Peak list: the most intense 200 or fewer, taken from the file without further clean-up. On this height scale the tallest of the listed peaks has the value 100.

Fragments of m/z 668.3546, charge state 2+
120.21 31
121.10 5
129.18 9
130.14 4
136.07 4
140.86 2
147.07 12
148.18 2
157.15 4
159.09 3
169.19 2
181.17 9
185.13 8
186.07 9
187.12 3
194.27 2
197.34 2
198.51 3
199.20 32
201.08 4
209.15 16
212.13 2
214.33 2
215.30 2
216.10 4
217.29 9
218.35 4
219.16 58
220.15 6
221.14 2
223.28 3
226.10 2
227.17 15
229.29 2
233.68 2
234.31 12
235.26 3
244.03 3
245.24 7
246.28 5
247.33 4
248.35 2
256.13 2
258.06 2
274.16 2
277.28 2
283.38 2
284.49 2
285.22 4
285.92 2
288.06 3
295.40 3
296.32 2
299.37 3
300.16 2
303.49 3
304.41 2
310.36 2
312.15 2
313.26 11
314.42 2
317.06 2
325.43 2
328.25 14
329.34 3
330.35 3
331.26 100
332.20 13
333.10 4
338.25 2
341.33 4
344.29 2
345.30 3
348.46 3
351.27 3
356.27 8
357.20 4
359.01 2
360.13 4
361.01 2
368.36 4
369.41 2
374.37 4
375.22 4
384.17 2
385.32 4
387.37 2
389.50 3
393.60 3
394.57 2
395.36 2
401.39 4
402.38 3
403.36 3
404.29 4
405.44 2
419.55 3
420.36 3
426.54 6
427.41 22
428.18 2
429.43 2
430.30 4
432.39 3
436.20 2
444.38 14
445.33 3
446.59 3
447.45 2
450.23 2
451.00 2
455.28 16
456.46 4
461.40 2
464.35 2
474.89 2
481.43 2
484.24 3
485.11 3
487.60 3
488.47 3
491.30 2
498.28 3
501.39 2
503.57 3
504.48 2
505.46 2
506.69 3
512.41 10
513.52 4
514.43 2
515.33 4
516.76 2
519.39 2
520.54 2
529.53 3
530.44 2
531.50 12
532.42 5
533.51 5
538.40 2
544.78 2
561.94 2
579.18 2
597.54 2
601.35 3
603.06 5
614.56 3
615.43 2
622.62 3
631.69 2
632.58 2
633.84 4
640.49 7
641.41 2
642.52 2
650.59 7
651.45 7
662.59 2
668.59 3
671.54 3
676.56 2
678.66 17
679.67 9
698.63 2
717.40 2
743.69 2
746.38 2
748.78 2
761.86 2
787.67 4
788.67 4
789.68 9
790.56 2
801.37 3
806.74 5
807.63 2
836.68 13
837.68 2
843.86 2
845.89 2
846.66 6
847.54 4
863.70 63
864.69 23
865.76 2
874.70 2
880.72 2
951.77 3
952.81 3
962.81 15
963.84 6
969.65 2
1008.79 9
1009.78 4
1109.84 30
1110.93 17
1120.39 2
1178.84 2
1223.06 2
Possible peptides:
1) EPFVGQFSLPSK - 99%
Chemical formula: C63H94N14O18
Calculated mass: 1334.6871 Da
Explained intensity: 48%
From protein: Deoxyribonuclease-1-like 1 (DNASE1L1, Q2QDF0)
Species: Sus scrofa
Ions assigned: 147.07 y1, 234.31 y2, 331.26 y3, 444.38 y4, 531.50 y5, 678.66 y6, 863.70 y8, 962.81 y9, 1109.84 y10, 227.17 b2, 374.37 b3, 129.18 y1-H2O, 217.29 y2-NH3, 313.26 y3-H2O, 427.41 y4-NH3, 789.68 y7-NH3, 209.15 b2-H2O, 356.27 b3-H2O, 455.28 b4-H2O, 512.41 b5-H2O, 640.49 b6-H2O, 199.20 a2, 120.21 imm F, 456.46 b4-H2O isotope, 532.42 y5 isotope, 679.67 y6 isotope, 790.56 y7-NH3 isotope, 864.69 y8 isotope, 963.84 y9 isotope, 1110.93 y10 isotope

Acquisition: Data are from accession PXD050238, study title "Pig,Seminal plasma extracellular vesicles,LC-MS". Sample origin: Sus scrofa domesticus. Recorded for this sample: strain: Yorkshire; material: seminal plasma extracellular vesicles; extract: ultracentrifugation-isolated vesicles, urea lysis, FASP trypsin digest. The proteins were cleaved with trypsin. Recorded with HCD fragmentation (instrument: Orbitrap Fusion). Fragment tolerance: 0.5 m/z.